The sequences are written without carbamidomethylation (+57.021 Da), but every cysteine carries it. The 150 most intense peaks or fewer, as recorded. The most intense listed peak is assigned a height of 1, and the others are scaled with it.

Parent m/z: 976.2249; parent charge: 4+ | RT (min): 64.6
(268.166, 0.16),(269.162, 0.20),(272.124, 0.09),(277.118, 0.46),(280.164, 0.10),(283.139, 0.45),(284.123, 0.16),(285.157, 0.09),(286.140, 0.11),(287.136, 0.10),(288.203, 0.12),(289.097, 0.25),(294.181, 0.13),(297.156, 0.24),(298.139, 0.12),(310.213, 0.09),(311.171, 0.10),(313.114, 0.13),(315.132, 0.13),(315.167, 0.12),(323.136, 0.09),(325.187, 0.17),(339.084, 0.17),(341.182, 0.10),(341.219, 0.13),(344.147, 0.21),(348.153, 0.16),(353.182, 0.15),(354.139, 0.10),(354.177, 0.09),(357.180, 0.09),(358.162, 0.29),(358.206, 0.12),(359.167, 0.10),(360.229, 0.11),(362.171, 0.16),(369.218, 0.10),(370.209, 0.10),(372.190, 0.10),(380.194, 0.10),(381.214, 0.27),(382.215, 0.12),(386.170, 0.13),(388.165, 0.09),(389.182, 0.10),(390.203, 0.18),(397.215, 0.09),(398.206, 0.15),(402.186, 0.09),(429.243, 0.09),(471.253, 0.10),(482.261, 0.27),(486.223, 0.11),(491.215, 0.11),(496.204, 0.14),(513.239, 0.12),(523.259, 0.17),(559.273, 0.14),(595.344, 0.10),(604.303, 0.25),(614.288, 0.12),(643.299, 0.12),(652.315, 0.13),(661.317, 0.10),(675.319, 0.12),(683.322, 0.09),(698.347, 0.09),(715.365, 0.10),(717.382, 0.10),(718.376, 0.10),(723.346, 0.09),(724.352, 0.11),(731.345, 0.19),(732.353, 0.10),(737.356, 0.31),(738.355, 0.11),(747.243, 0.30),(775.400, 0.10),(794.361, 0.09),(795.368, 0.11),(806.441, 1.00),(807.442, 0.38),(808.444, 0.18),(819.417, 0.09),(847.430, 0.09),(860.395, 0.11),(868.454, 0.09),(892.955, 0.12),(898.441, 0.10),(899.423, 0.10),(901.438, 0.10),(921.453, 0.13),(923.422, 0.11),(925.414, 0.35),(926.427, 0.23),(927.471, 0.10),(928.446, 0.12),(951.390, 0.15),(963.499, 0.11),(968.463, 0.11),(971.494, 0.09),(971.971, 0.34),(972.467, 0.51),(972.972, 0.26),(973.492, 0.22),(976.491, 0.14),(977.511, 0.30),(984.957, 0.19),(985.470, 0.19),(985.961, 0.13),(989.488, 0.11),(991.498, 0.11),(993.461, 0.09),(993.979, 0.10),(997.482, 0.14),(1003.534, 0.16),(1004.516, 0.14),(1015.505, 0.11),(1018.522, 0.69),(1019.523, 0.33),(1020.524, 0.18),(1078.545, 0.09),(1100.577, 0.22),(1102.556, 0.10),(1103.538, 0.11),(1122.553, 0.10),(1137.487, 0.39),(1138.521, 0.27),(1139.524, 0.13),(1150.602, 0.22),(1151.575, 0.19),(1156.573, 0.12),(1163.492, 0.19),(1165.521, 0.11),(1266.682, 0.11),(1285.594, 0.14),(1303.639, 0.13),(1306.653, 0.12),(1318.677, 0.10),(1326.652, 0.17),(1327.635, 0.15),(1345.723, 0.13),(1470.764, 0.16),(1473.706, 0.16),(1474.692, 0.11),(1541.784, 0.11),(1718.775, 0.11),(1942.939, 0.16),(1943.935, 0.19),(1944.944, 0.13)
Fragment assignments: none made
Candidate sequences: unknown
Precursor neutral mass: 3900.870 Da

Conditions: Protease for the digest: trypsin. The spectra were recorded with HCD fragmentation.